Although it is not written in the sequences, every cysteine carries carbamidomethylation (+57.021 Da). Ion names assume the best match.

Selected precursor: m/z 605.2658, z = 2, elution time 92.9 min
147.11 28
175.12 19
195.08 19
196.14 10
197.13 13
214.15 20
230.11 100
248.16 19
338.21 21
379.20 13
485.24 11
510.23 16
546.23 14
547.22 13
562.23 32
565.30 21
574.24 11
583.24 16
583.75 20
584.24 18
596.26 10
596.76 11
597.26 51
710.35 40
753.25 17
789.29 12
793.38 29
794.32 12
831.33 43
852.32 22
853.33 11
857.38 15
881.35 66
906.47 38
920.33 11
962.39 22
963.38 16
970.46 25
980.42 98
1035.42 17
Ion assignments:
147.11: y1 +K
248.16: y2 +T
379.20: y3 +M
794.32: y6 +MFD[Cation:Na]
881.35: y7 +S
980.42: y8 +V
230.11: b2 +TQ
831.33: b7
963.38: y8-NH3
546.23: y9-NH3++
596.26: precursor-H2O++
596.76: precursor-H2O++ isotope
ID: TQVSMFDMTK and a sodium ion in place of a proton (+21.982 Da), position not fixed by the fragments
How sure: 90%
Runners-up: n/a

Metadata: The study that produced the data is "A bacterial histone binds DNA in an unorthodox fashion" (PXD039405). Experimental condition: organism: Bdellovibrio bacteriovorus; material: cells; extract: whole cell extract; method: Q Exactive, HCD, 120 min gradient. The peptides result from digestion with trypsin. Fragmentation | HCD.